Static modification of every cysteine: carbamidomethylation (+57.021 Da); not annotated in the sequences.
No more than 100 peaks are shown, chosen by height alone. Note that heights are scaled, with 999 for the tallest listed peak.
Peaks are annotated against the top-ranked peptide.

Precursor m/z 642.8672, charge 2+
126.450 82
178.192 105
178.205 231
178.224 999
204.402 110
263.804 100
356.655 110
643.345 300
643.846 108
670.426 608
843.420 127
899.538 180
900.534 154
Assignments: y5 = 670.426 | y7 = 899.538 | y7 13C = 900.534
Possible peptides:
1) ASVQTQPAIK[GG]K: 0.55
2) ASVQTQPAIKK[GG]: 0.05
The site of the modification is ambiguous.
Neutral mass: 1283.720 Da

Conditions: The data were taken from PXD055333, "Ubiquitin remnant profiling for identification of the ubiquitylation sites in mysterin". Species sampled: Homo sapiens. The sample: strain: HEK293T; material: cells; extract: K-ε-GG ubiquitin remnant peptide enrichment. Enzyme: trypsin. Instrument: Orbitrap Fusion Lumos (fragmentation by HCD).